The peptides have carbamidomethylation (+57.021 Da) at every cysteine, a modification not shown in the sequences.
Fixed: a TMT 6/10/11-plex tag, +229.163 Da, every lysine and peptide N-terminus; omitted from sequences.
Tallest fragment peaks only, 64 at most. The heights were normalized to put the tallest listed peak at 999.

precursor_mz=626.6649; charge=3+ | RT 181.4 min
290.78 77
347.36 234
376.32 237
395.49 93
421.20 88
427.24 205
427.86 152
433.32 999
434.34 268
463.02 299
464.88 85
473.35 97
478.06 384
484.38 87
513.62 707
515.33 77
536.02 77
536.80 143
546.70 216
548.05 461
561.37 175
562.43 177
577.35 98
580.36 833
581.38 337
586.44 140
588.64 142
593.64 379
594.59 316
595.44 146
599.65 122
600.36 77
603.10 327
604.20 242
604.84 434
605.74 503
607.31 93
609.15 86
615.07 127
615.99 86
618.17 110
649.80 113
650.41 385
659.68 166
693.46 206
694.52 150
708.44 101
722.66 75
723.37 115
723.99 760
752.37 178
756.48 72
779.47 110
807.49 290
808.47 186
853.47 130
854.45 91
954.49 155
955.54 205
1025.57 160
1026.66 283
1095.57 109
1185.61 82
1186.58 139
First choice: M(ox)VMTVFACLM(ox)GK
Estimated confidence: favoured
Competing matches: MVM(ox)TVFACLM(ox)GK - outside chance
Neutral mass: 1876.973 Da
Fragment matches under the best match: y3++ (290.78); y4++ (347.36); y1 (376.32); y5++ (427.24); y2 (433.32); y2 iso1 (434.34); y6++ (463.02); b6++ (478.06); b7++ (513.62); y3 (580.36); y3 iso1 (581.38); b8++ (593.64); b3 (607.31); b9++ (649.80); y4 (693.46); b4 (708.44); b10++ (723.37); a5 (779.47); b5 (807.49); b5 iso1 (808.47); y5 (853.47); y5 iso1 (854.45); b6 (954.49); b7 (1025.57); b8 (1185.61)

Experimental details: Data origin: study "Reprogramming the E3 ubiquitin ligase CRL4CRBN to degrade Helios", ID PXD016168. Biological source: Homo sapiens. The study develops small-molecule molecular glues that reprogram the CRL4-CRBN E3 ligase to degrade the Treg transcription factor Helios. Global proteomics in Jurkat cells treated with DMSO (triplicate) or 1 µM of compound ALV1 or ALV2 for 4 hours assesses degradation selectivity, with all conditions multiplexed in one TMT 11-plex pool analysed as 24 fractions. Sample conditions: run type: fraction series; strain: Jurkat; material: cells; health: T-cell acute lymphoblastic leukemia cell line; time: 4 hours; tmt channels: vehicle (DMSO) x3, ALV1 1 µM, ALV2 1 µM; fraction: 24. Digestion enzyme: trypsin. Instrument and fragmentation method: Orbitrap Fusion Lumos, CID. Fragment tolerance: 0.5 m/z.